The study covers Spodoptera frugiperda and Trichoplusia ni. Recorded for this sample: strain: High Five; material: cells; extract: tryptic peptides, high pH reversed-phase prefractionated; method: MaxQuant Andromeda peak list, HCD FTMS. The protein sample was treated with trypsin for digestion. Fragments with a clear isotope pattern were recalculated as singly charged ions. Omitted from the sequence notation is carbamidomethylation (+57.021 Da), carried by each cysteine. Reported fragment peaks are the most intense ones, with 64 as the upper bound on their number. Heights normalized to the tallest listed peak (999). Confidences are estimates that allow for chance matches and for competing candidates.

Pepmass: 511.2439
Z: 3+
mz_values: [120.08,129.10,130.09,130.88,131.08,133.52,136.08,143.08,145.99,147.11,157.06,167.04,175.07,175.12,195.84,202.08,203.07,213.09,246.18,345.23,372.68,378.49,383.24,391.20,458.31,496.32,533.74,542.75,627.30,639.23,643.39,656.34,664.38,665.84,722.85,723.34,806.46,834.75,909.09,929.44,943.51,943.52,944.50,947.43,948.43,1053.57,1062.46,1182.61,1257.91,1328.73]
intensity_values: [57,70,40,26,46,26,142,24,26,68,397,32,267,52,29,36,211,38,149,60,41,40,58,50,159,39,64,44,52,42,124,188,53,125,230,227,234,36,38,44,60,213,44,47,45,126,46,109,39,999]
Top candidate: SDEEQHYFLHVK
Match confidence: very high
PTMs: none
Chemical formula: C69H98N18O22
Calculated monoisotopic mass: 1530.7103 Da
Precursor error: -0.3 ppm
Intensity explained: 41%
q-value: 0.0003
Taxon: Trichoplusia ni
Measured neutral mass: 1530.710 Da
Order taken from the database: E3-Q5
Ion assignments: 120.08 imm F; 129.10 y1-H2O; 130.09 y1-NH3; 136.08 imm Y; 147.11 y1; 175.07 a2; 203.07 b2; 246.18 y2; 383.24 y3; 496.32 y4; 643.39 y5; 656.34 y10-H2O 2+; 722.85 y11 2+; 806.46 y6; 943.52 y7; 1182.61 y9-H2O